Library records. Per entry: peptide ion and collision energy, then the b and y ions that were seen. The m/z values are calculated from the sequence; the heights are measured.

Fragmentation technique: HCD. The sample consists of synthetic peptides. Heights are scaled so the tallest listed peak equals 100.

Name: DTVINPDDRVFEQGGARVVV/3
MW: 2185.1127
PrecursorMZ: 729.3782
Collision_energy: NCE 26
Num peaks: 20
118.086 2 y1
217.082 12 b2
217.155 1 y2
316.150 29 b3
393.235 1 y8^2
429.234 12 b4
543.277 5 b5
600.383 3 y6
657.404 9 y7
658.875 4 y12^2
716.389 12 y13^2
773.902 4 y14^2
785.463 5 y8
822.429 100 y15^2
879.450 95 y16^2
914.505 3 y9
935.992 57 y17^2
985.526 12 y18^2
1035.024 3 b19^2
1061.574 1 y10

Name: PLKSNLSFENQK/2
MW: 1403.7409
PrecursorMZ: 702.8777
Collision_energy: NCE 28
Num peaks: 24
147.113 13 y1
211.144 32 b2
275.171 6 y2
339.239 24 b3
389.214 23 y3
426.271 9 b4
518.257 12 y4
540.314 9 b5
597.809 100 y10^2
629.825 6 b11^2
653.398 22 b6
654.351 35 y11^2
665.325 17 y5
740.430 9 b7
752.357 43 y6
865.441 18 y7
887.499 6 b8
979.484 22 y8
1016.541 13 b9
1066.516 92 y9
1130.584 10 b10
1194.611 39 y10
1258.643 9 b11
1307.695 5 y11

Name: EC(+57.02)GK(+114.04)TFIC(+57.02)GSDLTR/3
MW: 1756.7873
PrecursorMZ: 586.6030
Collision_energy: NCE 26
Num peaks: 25
175.119 2 y1
276.167 4 y2
290.081 5 b2
389.251 7 y3
404.685 30 y7^2
419.182 2 b6^2
461.227 10 y8^2
475.724 2 b7^2
504.278 9 y4
534.761 1 y9^2
555.739 1 b8^2
585.285 2 y10^2
591.310 12 y5
648.331 72 y6
690.288 1 b5
706.354 2 y11^2
734.864 14 y12^2
792.345 2 b13^2
808.362 100 y7
814.880 2 y13^2
837.356 8 b6
921.446 15 y8
950.440 4 b7
1068.514 3 y9
1169.562 3 y10

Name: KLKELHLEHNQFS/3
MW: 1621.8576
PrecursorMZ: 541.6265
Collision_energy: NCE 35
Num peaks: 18
106.050 46 y1
242.186 31 b2
253.118 87 y2
370.281 8 b3
375.237 31 b6^2
431.779 10 b7^2
496.300 5 b8^2
499.324 5 b4
564.830 56 b9^2
612.408 5 b5
621.851 100 b10^2
632.279 3 y5
685.881 54 b11^2
691.347 5 y11^2
749.467 8 b6
862.551 5 b7
874.405 5 y7
991.594 5 b8

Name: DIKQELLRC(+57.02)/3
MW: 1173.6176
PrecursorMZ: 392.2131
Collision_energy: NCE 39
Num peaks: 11
179.048 20 y1
229.118 4 b2
335.150 48 y2
357.213 5 b3
448.234 100 y3
473.761 1 y7^2
485.272 12 b4
561.318 21 y4
614.314 5 b5
690.360 11 y5
818.419 11 y6

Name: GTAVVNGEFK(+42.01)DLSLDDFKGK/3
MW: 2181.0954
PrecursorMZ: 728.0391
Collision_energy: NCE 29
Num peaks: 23
147.113 18 y1
159.076 25 b2
204.134 38 y2
230.114 46 b3
329.182 53 b4
332.229 24 y3
428.250 5 b5
479.298 26 y4
594.325 30 y5
654.346 9 y11^2
709.352 32 y6
792.401 6 y13^2
820.912 59 y14^2
822.436 31 y7
877.933 92 y15^2
909.468 70 y8
927.468 100 y16^2
977.002 23 y17^2
1012.520 14 y18^2
1022.552 42 y9
1137.579 67 y10
1307.684 23 y11
1454.753 17 y12

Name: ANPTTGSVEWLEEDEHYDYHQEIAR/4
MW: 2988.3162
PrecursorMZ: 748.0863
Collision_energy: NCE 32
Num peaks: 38
175.119 21 y1
186.087 64 b2
246.156 12 y2
283.140 10 b3
359.240 18 y3
377.204 19 y6^2
384.188 5 b4
458.735 44 y7^2
488.283 24 y4
568.913 3 y13^3
597.781 11 y9^2
611.927 6 y14^3
616.341 46 y5
629.289 5 b7
649.622 10 y15^3
666.310 41 y10^2
711.648 10 y16^3
730.831 27 y11^2
753.400 26 y6
788.345 29 y12^2
852.866 45 y13^2
869.386 5 y21^3
916.464 41 y7
917.387 100 y14^2
935.419 13 y23^3
973.929 84 y15^2
1031.490 28 y8
1066.969 61 y16^2
1131.490 45 y17^2
1181.025 14 y18^2
1194.554 33 y9
1224.541 10 y19^2
1253.051 12 y20^2
1303.575 15 y21^2
1331.613 14 y10
1354.099 6 y22^2
1460.655 5 y11
1833.767 4 y14

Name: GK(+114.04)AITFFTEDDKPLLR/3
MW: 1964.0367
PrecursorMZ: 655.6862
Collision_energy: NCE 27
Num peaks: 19
175.119 9 y1
300.167 19 b2
371.204 14 b3
484.288 8 b4
498.340 14 y4
543.793 5 y9^2
555.285 6 b9^2
585.336 4 b5
617.327 14 y10^2
626.435 8 y5
690.862 12 y11^2
732.404 8 b6
741.385 50 y12^2
797.927 46 y13^2
833.446 100 y14^2
856.489 6 y7
985.531 9 y8
1086.579 11 y9
1233.647 7 y10

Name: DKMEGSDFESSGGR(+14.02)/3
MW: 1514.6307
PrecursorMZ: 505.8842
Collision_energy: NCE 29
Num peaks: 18
189.135 4 y1
195.608 4 y4^2
239.124 4 y5^2
244.129 6 b2
246.156 4 y2
303.178 32 y3
375.170 5 b3
382.150 3 b7^2
390.210 39 y4
477.242 100 y5
504.212 9 b4
561.234 3 b5
606.284 32 y6
648.266 6 b6
753.353 5 y7
763.293 54 b7
910.361 21 b8
1039.404 6 b9

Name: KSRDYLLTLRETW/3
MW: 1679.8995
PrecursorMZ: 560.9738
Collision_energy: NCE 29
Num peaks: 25
205.097 100 y1
216.134 5 b2
244.135 10 b4^2
306.145 5 y2
325.666 4 b5^2
382.208 42 b6^2
403.214 6 y6^2
438.751 36 b7^2
487.262 18 b4
489.274 12 b8^2
516.298 6 y8^2
545.816 6 b9^2
591.289 17 y4
623.867 5 b10^2
650.326 6 b5
688.388 8 b11^2
704.373 36 y5
733.394 5 y11^2
738.912 28 b12^2
763.410 25 b6
776.910 27 y12^2
805.420 86 y6
876.494 5 b7
918.504 34 y7
1194.652 5 y9

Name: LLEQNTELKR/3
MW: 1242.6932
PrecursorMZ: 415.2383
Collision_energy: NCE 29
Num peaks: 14
175.119 53 y1
227.175 30 b2
303.214 23 y2
323.698 4 y5^2
380.719 11 y6^2
416.298 40 y3
444.749 33 y7^2
509.270 92 y8^2
545.341 37 y4
565.812 94 y9^2
646.388 52 y5
760.431 100 y6
888.490 43 y7
1017.532 5 y8

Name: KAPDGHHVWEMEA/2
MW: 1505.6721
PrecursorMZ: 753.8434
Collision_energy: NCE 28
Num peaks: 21
200.139 29 b2
219.098 16 y2
350.138 33 y3
372.183 13 b7^2
412.219 23 b4
421.717 11 b8^2
479.181 12 y4
514.757 17 b9^2
579.278 83 b10^2
606.299 21 b6
644.798 80 b11^2
654.277 57 y11^2
665.260 21 y5
709.320 100 b12^2
842.427 53 b8
901.387 15 y7
1028.506 29 b9
1095.468 16 y9
1157.549 24 b10
1307.547 43 y11
1378.584 15 y12